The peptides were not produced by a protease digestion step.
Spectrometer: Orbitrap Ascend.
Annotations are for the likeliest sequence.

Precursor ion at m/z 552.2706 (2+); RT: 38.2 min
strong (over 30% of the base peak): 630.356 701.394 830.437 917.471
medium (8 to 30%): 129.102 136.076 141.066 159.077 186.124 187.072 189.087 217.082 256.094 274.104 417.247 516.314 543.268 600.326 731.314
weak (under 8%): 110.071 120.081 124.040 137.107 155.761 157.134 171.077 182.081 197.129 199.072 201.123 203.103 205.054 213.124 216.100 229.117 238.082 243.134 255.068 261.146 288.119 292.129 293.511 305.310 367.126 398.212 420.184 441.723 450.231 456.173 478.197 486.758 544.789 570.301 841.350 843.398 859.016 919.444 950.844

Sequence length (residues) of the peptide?
The peptide is 10 residues long.

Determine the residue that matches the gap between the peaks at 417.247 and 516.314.
The residue matching the gap of 99.067 is valine (V), residue mass 99.068.

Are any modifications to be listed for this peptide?
No modifications to list.

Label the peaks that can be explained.
y2 +EI 261.146
y3 +R 417.247
y4 +V 516.314
y5 +N 630.356
y6 +A 701.394
y7 +E 830.437
y8 +S 917.471
b2 +GE 187.072
b3 +S 274.104
b8 843.398
y2-H2O 243.134
y8-H2O++ 450.231
b3-H2O 256.094
b5-H2O 456.173
a2 159.077
prec-H2O++ 543.268
internal ES-CO 189.087
internal ES-H2O 199.072
internal ES 217.082
internal SEA 288.119

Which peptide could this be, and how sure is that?
1. GESEANVREI [confident, 99%]

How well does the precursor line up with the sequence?
The theoretical m/z is 552.2700, which gives an error of +1.1 ppm.

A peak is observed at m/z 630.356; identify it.
The annotation at m/z 630.356 is y5, which stands for the last 5 residues (NVREI), charge 1+.

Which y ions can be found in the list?
y2, y3, y4, y5, y6, y7 and y8.